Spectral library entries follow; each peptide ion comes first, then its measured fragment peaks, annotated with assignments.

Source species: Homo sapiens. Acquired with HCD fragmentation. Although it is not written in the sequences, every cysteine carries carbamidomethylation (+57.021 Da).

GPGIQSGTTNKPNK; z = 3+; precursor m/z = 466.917
[101.0713,189] imm. Q
[102.0554,92]
[110.0717,884]
[112.0874,73]
[120.0950,126]
[125.0702,90]
[127.0868,708] a2
[129.1024,999] y1-H2O
[130.0864,318] y1-NH3
[136.0761,154]
[137.1037,90]
[137.1165,321]
[141.1022,85]
[143.1178,335]
[147.1129,548] y1
[155.0816,540] b2
[155.1268,109]
[169.0973,80]
[171.1125,133]
[175.1193,96]
[185.1276,245]
[185.1649,73]
[186.1238,335]
[198.0870,78]
[212.1032,335] b3
[212.1382,44]
[214.1181,79]
[215.1395,68]
[216.0979,132]
[219.5673,133]
[226.1187,134]
[226.1540,44]
[230.1494,103]
[243.1435,85] y2-H2O
[244.1660,255]
[248.1606,670]
[256.1642,438]
[261.1551,80] y2
[277.1391,95]
[282.1440,161]
[297.1919,175]
[299.1711,80] int GIQ
[358.2097,329] y3
[407.2516,45]
[410.2027,127]
[419.2020,101]
[458.2342,78]
[481.2384,78]
[486.3038,44] y4
[529.2684,104] y10-NH3++
[570.3147,86]
[582.2734,88]
[600.3448,88] y5
[613.3542,72]
[621.2985,117]
[664.3432,177]
[668.3162,79]
[685.3426,691]
[692.3372,219]
[701.3926,121] y6
[717.4271,44]
[718.4330,163]
[859.4614,68] y8
[946.4964,150] y9
Reliability: confident, 99%

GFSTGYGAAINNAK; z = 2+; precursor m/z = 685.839
[110.0718,33]
[120.0811,594] imm. F
[129.1024,126] y1-H2O
[136.0758,370] imm. Y
[143.0812,86] int AA
[147.1129,111] y1
[159.0765,59] int TG
[161.0925,118] int ST-CO
[169.0603,87]
[171.0765,197] int ST-H2O
[177.1023,999] a2
[189.0865,92] int ST
[193.0970,90] int GY-CO
[200.1026,79] int GAA
[205.0974,568] b2
[210.0871,35]
[218.1505,122] y2
[221.0921,92] int GY
[228.0979,178] int STG-H2O
[229.0938,78] int NN
[246.1080,34] int STG
[274.1186,228] b3-H2O
[278.1127,37] int GYG
[283.1037,151]
[292.1286,172] b3
[295.1436,63]
[300.1302,79] int NNA
[304.1284,39]
[315.1662,63] y3-NH3
[330.1444,71]
[332.1927,196] y3
[345.1549,36]
[349.1506,33] int GYGA
[357.1553,112]
[363.1659,53] int YGAA
[368.1942,38]
[375.1655,100] b4-H2O
[414.1771,39]
[420.1886,37]
[422.2010,38] a5
[429.2106,184] y4-NH3
[431.1568,65]
[436.2150,71]
[446.2361,493] y4
[448.1785,35]
[450.1946,38] b5
[484.2540,37]
[524.2473,39]
[542.2912,64] y5-NH3
[559.3191,299] y5
[595.2665,36]
[612.3159,44]
[630.3560,414] y6
[698.3921,66]
[701.3960,199] y7
[741.3882,80] y8-NH3
[758.4157,922] y8
[861.4560,88]
[921.4775,290] y9
[961.4756,61] y10-NH3
[976.4870,168]
[978.4981,487] y10
[1079.5430,154] y11
[1166.5673,134] y12
Reliability: confident, 99%

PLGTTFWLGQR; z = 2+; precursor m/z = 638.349
[110.0725,97]
[120.0820,107] imm. F
[129.1030,73]
[147.1138,30]
[157.1346,20]
[159.0924,21] imm. W
[173.1296,68]
[175.1205,117] y1
[183.1504,807] a2
[185.1662,28]
[199.1082,20]
[199.1822,58]
[211.1457,290] b2
[211.1640,23]
[215.1396,29]
[227.1042,54]
[227.1778,24]
[228.1358,53]
[251.1525,18]
[268.1674,113] b3
[269.1674,18]
[271.1132,18]
[274.1890,20]
[284.0115,21]
[324.1941,18]
[341.2223,26] a4
[351.2057,32] b4-H2O
[358.1668,23]
[360.2015,151] y3
[369.2150,75] b4
[376.1515,25]
[434.2428,21]
[452.2526,22] b5-H2O
[456.2606,18] y4-NH3
[473.2863,139] y4
[487.3011,75]
[518.9798,19]
[581.3095,23] y10-NH3++
[599.3159,20]
[610.2939,18]
[618.3472,28]
[629.3380,55]
[659.3665,274] y5
[695.4226,18]
[704.4113,67]
[705.4208,67]
[806.4354,250] y6
[817.5089,18]
[837.1046,24]
[862.4196,30]
[864.4370,18]
[890.4548,20] y7-NH3
[907.4810,330] y7
[936.4786,25]
[957.4797,23]
[965.5244,18]
[1008.5341,89] y8
[1021.5331,21]
[1047.5389,93] y9-H2O
[1049.5720,28]
[1065.5551,999] y9
[1068.6631,19]
[1161.6332,27]
[1178.6398,240] y10
Reliability: confident, 99%

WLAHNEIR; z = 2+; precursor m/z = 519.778
[110.0715,90] imm. H
[120.0814,25]
[129.1026,44]
[130.0653,96]
[132.0809,52]
[136.0758,159]
[144.0808,63]
[147.1130,25]
[149.0449,212]
[158.0927,60] y1-NH3
[159.0917,228] imm. W
[167.0555,106]
[170.0600,53]
[175.1191,239] y1
[187.0867,55]
[192.0771,23]
[199.1803,64]
[200.1436,143]
[209.1029,96] int AH
[210.1275,26]
[221.0842,80]
[223.0637,26]
[227.1537,67]
[239.0949,55]
[244.0934,23] int NE
[249.1596,142]
[252.1089,46] int HN
[255.1490,370]
[270.0224,72]
[271.1771,43] y2-NH3
[272.1750,517] a2
[281.0511,351]
[283.0306,54]
[283.1427,25]
[288.2028,530] y2
[299.0616,999]
[300.1708,127] b2
[334.6781,89] y5++
[341.0179,26]
[344.9758,221]
[359.0268,137]
[370.1953,28] y6++
[371.2074,22] b3
[382.1866,60]
[415.0364,120]
[417.2444,55] y3
[452.1858,59] int AHNE
[463.2443,46]
[464.9563,24]
[511.2644,56] parent-NH3++
[511.7646,63] parent-NH3++ isotope
[514.2582,24] y4-NH3
[531.2883,307] y4
[565.2729,56]
[605.2802,81] b5-NH3
[617.2631,24]
[666.3137,74]
[668.3473,282] y5
[699.3649,86]
[734.3252,118] b6-NH3
[739.3848,680] y6
[763.3640,99]
[814.4413,81]
[852.4658,131] y7
Reliability: confident, 99%